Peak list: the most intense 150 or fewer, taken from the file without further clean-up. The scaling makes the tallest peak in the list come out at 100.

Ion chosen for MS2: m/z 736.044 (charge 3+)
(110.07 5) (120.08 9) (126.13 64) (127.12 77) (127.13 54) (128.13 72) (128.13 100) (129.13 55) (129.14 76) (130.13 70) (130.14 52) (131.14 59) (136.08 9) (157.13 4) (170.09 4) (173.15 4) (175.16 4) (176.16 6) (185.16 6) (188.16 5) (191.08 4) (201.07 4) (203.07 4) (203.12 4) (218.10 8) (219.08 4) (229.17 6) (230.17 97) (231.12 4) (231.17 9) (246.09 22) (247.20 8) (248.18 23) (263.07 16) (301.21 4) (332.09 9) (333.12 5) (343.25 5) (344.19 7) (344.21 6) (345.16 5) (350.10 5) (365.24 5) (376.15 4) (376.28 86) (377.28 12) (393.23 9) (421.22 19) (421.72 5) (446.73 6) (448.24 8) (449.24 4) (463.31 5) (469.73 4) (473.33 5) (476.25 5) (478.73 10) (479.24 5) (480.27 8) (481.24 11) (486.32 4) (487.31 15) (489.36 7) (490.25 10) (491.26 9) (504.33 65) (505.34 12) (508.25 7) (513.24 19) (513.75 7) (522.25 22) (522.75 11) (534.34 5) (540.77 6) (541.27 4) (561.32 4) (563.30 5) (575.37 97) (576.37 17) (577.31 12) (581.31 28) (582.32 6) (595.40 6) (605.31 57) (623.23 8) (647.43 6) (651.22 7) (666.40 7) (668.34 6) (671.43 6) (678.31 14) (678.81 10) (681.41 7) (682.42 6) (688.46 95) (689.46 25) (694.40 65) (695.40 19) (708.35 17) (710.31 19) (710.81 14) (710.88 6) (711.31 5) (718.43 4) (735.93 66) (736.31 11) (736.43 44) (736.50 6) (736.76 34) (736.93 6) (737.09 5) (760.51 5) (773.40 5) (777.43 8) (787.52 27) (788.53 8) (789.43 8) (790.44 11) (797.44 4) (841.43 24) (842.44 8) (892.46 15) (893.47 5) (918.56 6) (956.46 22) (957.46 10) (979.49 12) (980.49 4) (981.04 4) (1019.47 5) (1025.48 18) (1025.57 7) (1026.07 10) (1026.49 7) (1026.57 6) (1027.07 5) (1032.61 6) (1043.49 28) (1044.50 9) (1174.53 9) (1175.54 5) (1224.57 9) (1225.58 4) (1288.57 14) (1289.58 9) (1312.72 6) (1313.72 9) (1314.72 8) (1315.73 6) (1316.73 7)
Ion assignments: 126.13 reporter ion, 127.12 reporter ion, 127.13 reporter ion, 128.13 reporter ion, 128.13 reporter ion, 129.13 reporter ion, 129.14 reporter ion, 130.13 reporter ion, 130.14 reporter ion, 131.14 reporter ion, 136.08 immonium Y, 191.08 internal SM-CO, 201.07 internal SM-H2O, 203.07 internal DS, 203.12 internal MV-CO, 218.10 internal MN-CO, 219.08 internal SM, 230.17 tag ion, 231.12 internal MV, 231.17 tag ion iso1, 246.09 internal MN, 263.07 internal M[+15.9949]D, 332.09 internal M[+15.9949]DS-H2O, 333.12 internal SMN, 345.16 internal NMV, 350.10 internal M[+15.9949]DS, 365.24 a1, 376.15 internal LM[+15.9949]D, 376.28 y1, 377.28 y1 iso1, 393.23 b1, 480.27 b2, 486.32 y2-H2O, 487.31 y2-NH3, 504.33 y2, 505.34 y2 iso1, 563.30 b3-H2O, 575.37 y3, 576.37 y3 iso1, 581.31 b3, 582.32 b3 iso1, 605.31 y14(3+), 666.40 a4, 671.43 y4-NH3, 688.46 y4, 689.46 y4 iso1, 694.40 b4, 695.40 b4 iso1, 777.43 b5-CH4SO, 787.52 y5, 788.53 y5 iso1, 841.43 b5, 842.44 b5 iso1, 892.46 b6-CH4SO, 893.47 b6-CH4SO iso1, 918.56 y6, 956.46 b6, 957.46 b6 iso1, 979.49 b7-CH4SO, 980.49 b7-CH4SO iso1, 1025.48 b7-H2O, 1026.49 b7-H2O iso1, 1032.61 y7, 1043.49 b7, 1044.50 b7 iso1, 1174.53 b8, 1175.54 b8 iso1, 1224.57 b9-CH4SO, 1225.58 b9-CH4SO iso1, 1288.57 b9, 1289.58 b9 iso1
Call: [+229.1629]-YSTLM[+15.9949]DSMNMVLAQK[+229.1629] - secure, 99%
Modifications: a TMT 6/10/11-plex tag on the N-terminus, oxidation on M5 and a TMT 6/10/11-plex tag on K15
Chemical formula: C89[13C]8H162N20[15N]2O29S3
Theoretical neutral mass: 2205.1249 Da
Matched intensity: 71%
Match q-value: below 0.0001
Protein's organism: Equus caballus

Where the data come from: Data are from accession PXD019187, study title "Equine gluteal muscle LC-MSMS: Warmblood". Species of origin: Equus caballus. Sample details: strain: Warmblood; material: gluteus medius muscle; mixed groups: myofibrillar myopathy and control horses in one TMT10 set; extract: RIPA buffer protein extract, tryptic peptides. Proteolysis: trypsin. Source instrument: Q Exactive HF.